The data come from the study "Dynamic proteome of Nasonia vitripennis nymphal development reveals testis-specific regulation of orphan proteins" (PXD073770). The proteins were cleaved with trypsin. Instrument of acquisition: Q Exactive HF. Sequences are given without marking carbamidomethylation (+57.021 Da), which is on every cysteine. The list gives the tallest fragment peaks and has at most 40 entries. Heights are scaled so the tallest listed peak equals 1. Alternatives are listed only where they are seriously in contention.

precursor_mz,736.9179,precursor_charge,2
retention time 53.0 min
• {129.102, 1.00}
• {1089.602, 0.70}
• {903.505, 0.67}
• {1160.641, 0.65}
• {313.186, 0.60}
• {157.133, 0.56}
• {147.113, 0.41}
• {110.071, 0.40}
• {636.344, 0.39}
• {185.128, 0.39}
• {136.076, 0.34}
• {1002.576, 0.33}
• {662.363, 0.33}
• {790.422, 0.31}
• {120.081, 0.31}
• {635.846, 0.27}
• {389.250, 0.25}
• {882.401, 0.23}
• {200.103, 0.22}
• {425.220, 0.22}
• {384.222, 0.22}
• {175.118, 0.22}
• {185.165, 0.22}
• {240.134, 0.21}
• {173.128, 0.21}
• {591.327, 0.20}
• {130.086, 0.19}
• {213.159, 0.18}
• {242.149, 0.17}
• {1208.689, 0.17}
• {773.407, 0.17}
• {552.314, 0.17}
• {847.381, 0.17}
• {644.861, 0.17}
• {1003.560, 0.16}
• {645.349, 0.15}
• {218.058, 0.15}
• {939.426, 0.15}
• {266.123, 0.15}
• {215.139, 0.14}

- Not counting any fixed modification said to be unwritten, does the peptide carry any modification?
  Yes; oxidation on W10.

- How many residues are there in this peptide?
  14 residues in total.

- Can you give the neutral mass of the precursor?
  M = (m/z − 1.00728) × 2 = 1471.821 Da.

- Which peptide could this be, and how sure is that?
  - ALQASVLQAW[+15.9949]GGKK (confidence 0.90)

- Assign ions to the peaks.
  y1: 147.113
y4: 389.250
y5: 591.327
y6: 662.363
y7: 790.422
y8: 903.505
y9: 1002.576
y10: 1089.602
y11: 1160.641
y12++: 644.861
b2: 185.128
b3: 313.186
b4: 384.222
y1-H2O: 129.102
y1-NH3: 130.086
y12-H2O++: 635.846
y12-NH3++: 636.344
b6-H2O: 552.314
a2: 157.133
int VL-CO: 185.165
int QA: 200.103
int VL: 213.159
int LQ: 242.149

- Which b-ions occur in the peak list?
  b2, b3 and b4.

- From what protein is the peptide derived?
  Fructose-bisphosphate aldolase (100118253, A0A7M7Q3V4), residues 307 to 320.